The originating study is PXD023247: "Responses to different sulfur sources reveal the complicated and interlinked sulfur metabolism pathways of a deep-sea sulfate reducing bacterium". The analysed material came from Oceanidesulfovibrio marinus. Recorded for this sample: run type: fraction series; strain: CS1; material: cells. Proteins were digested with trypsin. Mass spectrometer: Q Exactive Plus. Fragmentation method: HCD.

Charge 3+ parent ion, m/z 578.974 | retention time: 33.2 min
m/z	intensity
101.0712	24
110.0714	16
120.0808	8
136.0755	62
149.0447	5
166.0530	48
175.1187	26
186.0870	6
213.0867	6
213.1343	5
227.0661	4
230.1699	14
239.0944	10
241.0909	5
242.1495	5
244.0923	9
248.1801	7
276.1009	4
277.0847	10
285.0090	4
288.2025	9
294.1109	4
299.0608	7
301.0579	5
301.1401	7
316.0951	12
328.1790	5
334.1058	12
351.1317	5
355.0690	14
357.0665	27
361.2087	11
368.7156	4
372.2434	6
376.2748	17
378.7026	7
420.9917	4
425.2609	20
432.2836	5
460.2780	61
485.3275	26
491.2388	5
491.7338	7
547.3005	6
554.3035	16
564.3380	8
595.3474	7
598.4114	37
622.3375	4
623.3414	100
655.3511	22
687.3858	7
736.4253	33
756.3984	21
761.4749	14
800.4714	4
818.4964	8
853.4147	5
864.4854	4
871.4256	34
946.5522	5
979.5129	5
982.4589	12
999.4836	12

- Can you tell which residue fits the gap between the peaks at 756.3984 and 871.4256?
  Spacing 115.0272 -> aspartate (D), residue mass 115.0269.

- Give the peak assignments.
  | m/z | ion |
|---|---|
| 175.1187 | y1 |
| 288.2025 | y2 |
| 425.2609 | y3 |
| 213.1343 | y3++ |
| 554.3035 | y4 |
| 655.3511 | y5 |
| 328.1790 | y5++ |
| 756.3984 | y6 |
| 378.7026 | y6++ |
| 871.4256 | y7 |
| 999.4836 | y8 |
| 361.2087 | b1 |
| 460.2780 | b2 |
| 623.3414 | b3 |
| 736.4253 | b4 |
| 864.4854 | b5 |
| 979.5129 | b6 |
| 853.4147 | y7-H2O |
| 982.4589 | y8-NH3 |
| 491.2388 | y8-H2O++ |
| 491.7338 | y8-NH3++ |
| 432.2836 | a2 |
| 595.3474 | a3 |
| 242.1495 | internal-LQ |
| 244.0923 | internal-QD |
| 101.0712 | Q immonium |
| 110.0714 | H immonium |
| 136.0755 | Y immonium |
| 230.1699 | tag ion |

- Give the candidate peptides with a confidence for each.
    (tmt)-MVYLQDTTEHLR (prob. 99%)

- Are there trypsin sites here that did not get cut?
  There are none.

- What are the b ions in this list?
  b1, b2, b3, b4, b5 and b6.

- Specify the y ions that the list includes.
  y1, y2, y3, y4, y5, y6, y7 and y8.

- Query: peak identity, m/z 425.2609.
  The m/z 425.2609 peak is y3, meaning the last 3 residues (HLR), charge 1+.